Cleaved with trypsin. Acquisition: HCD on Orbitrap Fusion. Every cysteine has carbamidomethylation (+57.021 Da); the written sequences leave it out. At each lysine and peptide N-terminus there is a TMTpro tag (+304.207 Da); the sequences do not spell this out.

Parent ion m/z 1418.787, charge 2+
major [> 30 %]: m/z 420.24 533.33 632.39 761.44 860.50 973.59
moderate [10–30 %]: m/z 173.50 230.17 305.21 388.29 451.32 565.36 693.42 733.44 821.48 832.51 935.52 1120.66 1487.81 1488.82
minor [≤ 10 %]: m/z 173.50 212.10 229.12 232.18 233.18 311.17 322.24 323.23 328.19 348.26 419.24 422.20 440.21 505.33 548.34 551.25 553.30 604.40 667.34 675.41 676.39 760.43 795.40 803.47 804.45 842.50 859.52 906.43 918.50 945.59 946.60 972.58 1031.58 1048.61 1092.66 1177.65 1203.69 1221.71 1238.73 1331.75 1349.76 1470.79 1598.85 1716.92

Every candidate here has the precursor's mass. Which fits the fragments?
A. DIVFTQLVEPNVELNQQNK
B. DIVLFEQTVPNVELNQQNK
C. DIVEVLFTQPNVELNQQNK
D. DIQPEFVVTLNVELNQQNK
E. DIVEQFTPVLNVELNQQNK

C, i.e. DIVEVLFTQPNVELNQQNK.

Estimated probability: 0.99
Fragment ions:
ion	m/z
y1	451.32
y2	565.36
y3	693.42
y4	821.48
y5	935.52
y6	1048.61
y7	1177.65
y10	1487.81
y12	1716.92
b1	420.24
b2	533.33
b3	632.39
b4	761.44
b5	860.50
b6	973.59
b7	1120.66
b8	1221.71
b9	1349.76
y2-NH3	548.34
y3-H2O	675.41
y3-NH3	676.39
y4-H2O	803.47
y4-NH3	804.45
y5-NH3	918.50
y6-NH3	1031.58
y10-NH3	1470.79
y11-NH3	1598.85
b5-H2O	842.50
b8-H2O	1203.69
b9-H2O	1331.75
a2	505.33
a3	604.40
a4	733.44
a5	832.51
a6	945.59
a7	1092.66
int. PN	212.10
int. VE	229.12
int. PNV	311.17
int. VEV	328.19
int. PNVE	440.21
int. PNVEL	553.30
int. PNVELN	667.34
whole tag	305.21
y10 13C	1488.82